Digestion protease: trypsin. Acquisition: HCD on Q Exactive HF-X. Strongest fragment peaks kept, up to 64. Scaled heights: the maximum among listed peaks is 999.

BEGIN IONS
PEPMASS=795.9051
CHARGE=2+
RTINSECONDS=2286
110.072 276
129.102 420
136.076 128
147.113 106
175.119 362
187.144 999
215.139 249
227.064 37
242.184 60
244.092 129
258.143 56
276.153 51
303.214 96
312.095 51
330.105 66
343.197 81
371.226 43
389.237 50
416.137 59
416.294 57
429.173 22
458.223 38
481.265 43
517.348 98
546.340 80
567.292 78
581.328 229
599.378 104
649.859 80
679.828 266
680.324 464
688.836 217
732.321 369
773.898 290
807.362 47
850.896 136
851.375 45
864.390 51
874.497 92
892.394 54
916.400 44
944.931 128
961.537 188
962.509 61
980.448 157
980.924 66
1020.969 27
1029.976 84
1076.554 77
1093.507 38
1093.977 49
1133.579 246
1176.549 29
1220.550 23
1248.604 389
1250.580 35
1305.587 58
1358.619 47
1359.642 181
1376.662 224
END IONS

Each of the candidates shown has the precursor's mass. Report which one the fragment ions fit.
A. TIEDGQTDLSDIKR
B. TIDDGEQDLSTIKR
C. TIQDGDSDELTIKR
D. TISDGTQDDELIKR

Answer: C

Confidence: very high
Explained peaks:
- a2, 187.144
- y12-NH3++, 680.324
- y11, 1248.604
- y1, 175.119
- y12-H2O++, 679.828
- b2, 215.139
- y10, 1133.579
- y12, 1376.662
- y12++, 688.836
- y8, 961.537
- y12-NH3, 1359.642
- QD internal, 244.092
- y4, 517.348
- y2, 303.214
- y7, 874.497
- b3, 343.197
- y10++, 567.292
- y9, 1076.554
- IK internal, 242.184
- QDGD internal, 416.137
- y3, 416.294
- y8++, 481.265
- b4, 458.223